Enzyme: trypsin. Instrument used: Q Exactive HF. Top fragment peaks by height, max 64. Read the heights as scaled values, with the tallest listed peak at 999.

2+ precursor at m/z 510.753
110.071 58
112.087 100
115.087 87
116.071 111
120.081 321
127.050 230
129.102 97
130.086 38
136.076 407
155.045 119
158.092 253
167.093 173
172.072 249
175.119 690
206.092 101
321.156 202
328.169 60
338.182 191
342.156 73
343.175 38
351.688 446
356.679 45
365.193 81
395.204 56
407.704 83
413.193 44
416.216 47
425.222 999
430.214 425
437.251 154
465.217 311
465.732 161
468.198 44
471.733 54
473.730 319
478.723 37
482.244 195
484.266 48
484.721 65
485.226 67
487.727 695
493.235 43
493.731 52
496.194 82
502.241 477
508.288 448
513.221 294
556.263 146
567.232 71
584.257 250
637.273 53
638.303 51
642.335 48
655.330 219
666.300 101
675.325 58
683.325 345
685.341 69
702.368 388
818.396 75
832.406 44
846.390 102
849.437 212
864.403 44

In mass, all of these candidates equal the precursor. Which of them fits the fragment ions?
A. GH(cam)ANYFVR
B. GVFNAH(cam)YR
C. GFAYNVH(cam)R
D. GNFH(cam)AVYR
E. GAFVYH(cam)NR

Candidate D. Compare the matched b and y ions: 3 for A, 6 for B, 3 for C, 14 for D and 3 for E.

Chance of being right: 90%
Explained peaks: 110.071 [imm(H)]; 112.087 [imm(R-17)]; 120.081 [imm(F)]; 136.076 [imm(Y)]; 155.045 [b2-17]; 158.092 [y1-17]; 172.072 [b2]; 175.119 [y1]; 321.156 [y2-17]; 338.182 [y2]; 342.156 [internal-FH(cam)]; 343.175 [y5-17^2+]; 351.688 [y5^2+]; 365.193 [internal-H(cam)AV]; 413.193 [internal-FH(cam)A]; 425.222 [y6^2+]; 437.251 [y3]; 473.730 [y7-17^2+]; 482.244 [y7^2+]; 485.226 [a4]; 496.194 [b4-17]; 502.241 [precursor-17^2+]; 508.288 [y4]; 513.221 [b4]; 556.263 [a5]; 567.232 [b5-17]; 584.257 [b5]; 655.330 [a6]; 666.300 [b6-17]; 683.325 [b6]; 685.341 [y5-17]; 702.368 [y5]; 818.396 [a7]; 832.406 [y6-17]; 846.390 [b7]; 849.437 [y6]